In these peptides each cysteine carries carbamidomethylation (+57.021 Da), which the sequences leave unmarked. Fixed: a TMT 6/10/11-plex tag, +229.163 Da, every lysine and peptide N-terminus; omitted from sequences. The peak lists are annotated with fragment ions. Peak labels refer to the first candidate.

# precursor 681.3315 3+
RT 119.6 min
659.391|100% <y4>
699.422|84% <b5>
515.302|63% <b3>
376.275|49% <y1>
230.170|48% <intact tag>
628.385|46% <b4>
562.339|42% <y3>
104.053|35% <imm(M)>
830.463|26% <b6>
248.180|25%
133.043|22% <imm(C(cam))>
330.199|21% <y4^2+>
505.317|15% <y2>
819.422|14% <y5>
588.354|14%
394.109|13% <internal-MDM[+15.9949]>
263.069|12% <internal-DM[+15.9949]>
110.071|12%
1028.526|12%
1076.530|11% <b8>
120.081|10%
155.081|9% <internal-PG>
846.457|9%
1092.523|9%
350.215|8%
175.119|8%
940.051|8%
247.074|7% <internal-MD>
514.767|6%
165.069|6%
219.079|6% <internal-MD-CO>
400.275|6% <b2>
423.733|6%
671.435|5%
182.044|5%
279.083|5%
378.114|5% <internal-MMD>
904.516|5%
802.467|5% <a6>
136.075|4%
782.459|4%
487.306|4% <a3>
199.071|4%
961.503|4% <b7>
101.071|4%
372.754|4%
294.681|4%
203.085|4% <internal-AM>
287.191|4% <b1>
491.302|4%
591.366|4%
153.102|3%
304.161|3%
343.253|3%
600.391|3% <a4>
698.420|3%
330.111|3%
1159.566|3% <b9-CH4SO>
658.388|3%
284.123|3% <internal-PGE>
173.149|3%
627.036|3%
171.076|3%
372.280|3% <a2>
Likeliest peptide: GLDIAMMDM[+15.9949]CPGEK - more likely than not, 70%; alternatively GLDIAM[+15.9949]MDMCPGEK - less likely, 25%; alternatively GLDIAMM[+15.9949]DMCPGEK - less likely, 5%
Localization is not certain.

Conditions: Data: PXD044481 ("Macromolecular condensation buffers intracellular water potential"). The sample was prepared from Mus musculus. The sample: material: primary lung fibroblasts; tmt channels: control, hypoosmotic, hyperosmotic, low temperature, high temperature (duplicates) mixed in one run. Protein cleavage by trypsin. Instrument and fragmentation method: Q Exactive, HCD.